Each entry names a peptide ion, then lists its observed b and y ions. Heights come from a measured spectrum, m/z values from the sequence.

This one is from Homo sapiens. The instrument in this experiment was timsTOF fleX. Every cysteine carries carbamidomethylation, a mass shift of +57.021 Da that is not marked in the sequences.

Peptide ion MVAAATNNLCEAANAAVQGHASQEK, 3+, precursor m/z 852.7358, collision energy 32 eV
231.116 = 0.371 b2+
276.155 = 0.277 y2+
302.153 = 0.483 b3+
373.190 = 0.532 b4+
404.214 = 0.285 y3+
444.228 = 0.371 b5+
491.246 = 0.277 y4+
492.249 = 0.285 y9++
527.767 = 0.229 y10++
545.275 = 0.483 b6+
562.283 = 0.225 y5+
563.286 = 0.348 y11++
620.307 = 0.419 y12++
655.826 = 0.240 y13++
659.318 = 0.150 b7+
691.345 = 0.225 y14++
699.342 = 0.266 y6+
756.363 = 0.139 y7+
773.361 = 0.221 b8+
835.881 = 0.318 y16++
884.422 = 0.154 y8+
886.445 = 0.142 b9+
892.423 = 0.300 y17++
949.445 = 0.438 y18++
983.490 = 0.034 y9+
997.962 = 0.300 b20++
1006.466 = 0.547 y19++
1033.481 = 0.315 b21++
1054.528 = 0.243 y10+
1056.990 = 1.000 y20++
1092.509 = 0.565 y21++
1125.565 = 0.135 y11+
1128.027 = 0.337 y22++
1163.546 = 0.850 y23++
1175.518 = 0.191 b11+
1213.080 = 0.142 y24++
1310.645 = 0.180 y13+

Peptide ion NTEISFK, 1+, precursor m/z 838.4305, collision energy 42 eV
216.098 = 1.000 b2+
294.181 = 0.565 y2+
345.140 = 0.739 b3+
381.213 = 0.587 y3+
458.225 = 0.630 b4+
494.297 = 0.837 y4+
545.257 = 0.565 b5+
623.340 = 0.326 y5+
692.325 = 0.402 b6+
724.388 = 0.652 y6+

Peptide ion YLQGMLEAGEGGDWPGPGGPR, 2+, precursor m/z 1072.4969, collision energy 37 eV
483.267 = 0.632 y5+
540.289 = 0.443 y6+
593.275 = 0.406 b5+
637.342 = 0.736 y7+
706.359 = 0.594 b6+
823.421 = 0.217 y8+
835.402 = 1.000 b7+
906.439 = 0.509 b8+
938.448 = 0.321 y9+
963.460 = 0.519 b9+
1052.491 = 0.745 y11+
1092.503 = 0.462 b10+
1181.533 = 0.321 y12+
1238.555 = 0.085 y13+
1438.635 = 0.443 y15+
1507.652 = 0.094 b14+

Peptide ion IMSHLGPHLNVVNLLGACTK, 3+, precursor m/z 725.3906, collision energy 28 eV
437.224 = 0.872 b8++
438.734 = 0.816 y8++
493.766 = 0.569 b9++
536.250 = 0.257 y5+
582.307 = 0.193 b5+
600.321 = 0.872 b11++
639.328 = 0.422 b6+
649.334 = 0.321 y6+
649.856 = 0.413 b12++
706.877 = 0.624 b13++
762.418 = 0.514 y7+
763.419 = 0.716 b14++
768.422 = 0.542 y14++
819.961 = 0.569 b15++
853.475 = 0.440 y16++
876.461 = 0.385 y8+
965.520 = 1.000 y18++
975.529 = 0.477 y9+

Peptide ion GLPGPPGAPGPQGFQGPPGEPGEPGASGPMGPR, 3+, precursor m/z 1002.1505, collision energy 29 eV
325.187 = 0.437 b4+
422.240 = 0.245 b5+
460.234 = 0.338 y4+
463.729 = 0.689 y10++
576.314 = 0.795 b7+
605.288 = 0.920 y13++
614.308 = 0.397 y6+
647.351 = 0.569 b8+
698.320 = 0.576 y15++
701.340 = 0.497 y7+
744.404 = 0.238 b9+
795.372 = 0.669 y17++
801.425 = 0.318 b10+
823.883 = 0.795 y18++
887.912 = 0.278 y19++
926.451 = 1.000 y10+
989.957 = 0.563 y21++
1026.537 = 0.344 b12+
1083.558 = 0.073 b13+
1102.513 = 0.404 y23++
1131.024 = 0.444 y24++
1179.550 = 0.940 y25++
1209.568 = 0.225 y13+
1230.627 = 0.305 b14+
1340.632 = 0.477 y29++
1358.685 = 0.238 b15+
1415.707 = 0.430 b16+
1474.211 = 0.060 y32++

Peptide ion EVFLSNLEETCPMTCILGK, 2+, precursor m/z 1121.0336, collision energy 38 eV
376.187 = 1.000 b3+
590.333 = 0.803 y5+
803.430 = 0.853 b7+
919.474 = 0.803 y8+
1079.505 = 0.656 y9+

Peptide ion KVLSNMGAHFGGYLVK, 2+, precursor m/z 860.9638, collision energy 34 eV
579.350 = 0.742 y5+
938.488 = 1.000 b9+
1048.557 = 0.548 y10+
1085.556 = 0.290 b10+
1362.662 = 0.758 b13+

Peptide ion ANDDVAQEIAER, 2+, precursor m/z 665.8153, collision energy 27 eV
375.199 = 0.612 y3+
416.141 = 0.898 b4+
488.283 = 1.000 y4+
515.210 = 0.272 b5+
586.247 = 0.292 b6+
617.325 = 0.292 y5+
714.305 = 0.313 b7+
745.384 = 0.252 y6+
816.421 = 0.306 y7+
843.348 = 0.320 b8+
915.489 = 0.347 y8+
1030.516 = 0.075 y9+
1145.543 = 0.238 y10+